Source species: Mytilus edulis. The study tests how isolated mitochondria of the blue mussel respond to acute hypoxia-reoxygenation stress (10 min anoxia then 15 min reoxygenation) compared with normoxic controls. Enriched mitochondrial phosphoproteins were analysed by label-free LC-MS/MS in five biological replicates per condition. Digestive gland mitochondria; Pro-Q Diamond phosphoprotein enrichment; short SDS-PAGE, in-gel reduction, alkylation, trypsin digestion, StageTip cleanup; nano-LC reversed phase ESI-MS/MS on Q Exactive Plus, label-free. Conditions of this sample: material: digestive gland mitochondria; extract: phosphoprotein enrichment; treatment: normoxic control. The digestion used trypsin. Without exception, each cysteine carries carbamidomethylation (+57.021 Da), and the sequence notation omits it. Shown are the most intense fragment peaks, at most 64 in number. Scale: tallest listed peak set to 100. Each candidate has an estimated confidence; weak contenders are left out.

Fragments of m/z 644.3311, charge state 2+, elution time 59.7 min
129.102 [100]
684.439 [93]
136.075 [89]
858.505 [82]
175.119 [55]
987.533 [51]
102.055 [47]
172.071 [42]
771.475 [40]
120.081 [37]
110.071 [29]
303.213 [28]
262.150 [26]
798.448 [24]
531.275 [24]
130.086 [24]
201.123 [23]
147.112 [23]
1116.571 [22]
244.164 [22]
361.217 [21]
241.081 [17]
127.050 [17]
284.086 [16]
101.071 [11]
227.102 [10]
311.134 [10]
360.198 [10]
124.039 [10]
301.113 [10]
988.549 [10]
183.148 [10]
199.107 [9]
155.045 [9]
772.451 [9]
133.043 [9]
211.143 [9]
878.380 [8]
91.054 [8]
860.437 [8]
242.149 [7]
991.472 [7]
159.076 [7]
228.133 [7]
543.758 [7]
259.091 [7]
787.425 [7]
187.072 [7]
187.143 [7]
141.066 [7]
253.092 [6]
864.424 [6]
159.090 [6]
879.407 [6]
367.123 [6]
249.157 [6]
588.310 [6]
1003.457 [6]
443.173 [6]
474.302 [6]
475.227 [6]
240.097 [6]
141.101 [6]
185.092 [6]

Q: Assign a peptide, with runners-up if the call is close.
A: GNEESSPLLVSR [0.99]

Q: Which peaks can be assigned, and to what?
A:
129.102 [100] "unknown"
684.439 [93] "y6"
136.075 [89] "unknown"
858.505 [82] "y8"
175.119 [55] "y1"
987.533 [51] "y9"
102.055 [47] "immonium E"
172.071 [42] "b2"
771.475 [40] "y7"
120.081 [37] "unknown"
110.071 [29] "unknown"
303.213 [28] "unknown"
262.150 [26] "y2"
798.448 [24] "unknown"
531.275 [24] "unknown"
130.086 [24] "unknown"
201.123 [23] "unknown"
147.112 [23] "unknown"
1116.571 [22] "y10"
244.164 [22] "unknown"
361.217 [21] "y3"
241.081 [17] "unknown"
127.050 [17] "unknown"
284.086 [16] "b3-NH3"
101.071 [11] "unknown"
227.102 [10] "unknown"
311.134 [10] "unknown"
360.198 [10] "unknown"
124.039 [10] "unknown"
301.113 [10] "b3"
988.549 [10] "unknown"
183.148 [10] "unknown"
199.107 [9] "unknown"
155.045 [9] "b2-NH3"
772.451 [9] "unknown"
133.043 [9] "unknown"
211.143 [9] "unknown"
878.380 [8] "unknown"
91.054 [8] "unknown"
860.437 [8] "unknown"
242.149 [7] "unknown"
991.472 [7] "unknown"
159.076 [7] "unknown"
228.133 [7] "unknown"
543.758 [7] "unknown"
259.091 [7] "unknown"
787.425 [7] "unknown"
187.072 [7] "unknown"
187.143 [7] "unknown"
141.066 [7] "unknown"
253.092 [6] "unknown"
864.424 [6] "unknown"
159.090 [6] "unknown"
879.407 [6] "unknown"
367.123 [6] "unknown"
249.157 [6] "unknown"
588.310 [6] "unknown"
1003.457 [6] "unknown"
443.173 [6] "unknown"
474.302 [6] "y4"
475.227 [6] "unknown"
240.097 [6] "unknown"
141.101 [6] "unknown"
185.092 [6] "unknown"

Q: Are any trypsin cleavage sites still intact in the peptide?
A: There are none.

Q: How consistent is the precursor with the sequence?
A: Calculated m/z: 644.3306; error: +0.8 ppm.